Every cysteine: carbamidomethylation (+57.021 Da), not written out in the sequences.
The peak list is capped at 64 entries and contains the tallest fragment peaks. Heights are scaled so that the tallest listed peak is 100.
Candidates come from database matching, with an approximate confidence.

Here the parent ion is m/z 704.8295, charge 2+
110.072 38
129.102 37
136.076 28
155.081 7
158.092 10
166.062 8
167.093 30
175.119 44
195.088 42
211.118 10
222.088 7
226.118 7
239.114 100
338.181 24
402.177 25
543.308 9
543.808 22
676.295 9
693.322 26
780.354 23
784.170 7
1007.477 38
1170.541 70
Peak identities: {"y1": 175.119, "y2": 338.181, "y5": 693.322, "y6": 780.354, "y8": 1007.477, "y9": 1170.541, "b2": 239.114, "b3": 402.177, "y1-NH3": 158.092, "y5-NH3": 676.295, "a2": 211.118, "immonium H": 110.072, "immonium Y": 136.076}
Proposed peptide: THYNLSPEEYR - very high, 99%
Modified residues: none
Theoretical neutral mass: 1407.6419 Da
Intensity explained: 72%
Backbone bonds with an ion: 6 of 10
Precursor neutral mass: 1407.644 Da
Residues whose order the peaks leave open: T1-H2, N4-L5, P7-E9

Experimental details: The origin of the sample is Hyphomicrobium sp. MC8b. Sample details: strain: MC8b; material: cells; medium: mineral minimal medium; time: exponential phase; genome: PRJEB40967. Protease: trypsin. Mass spectrometer used: Q Exactive HF.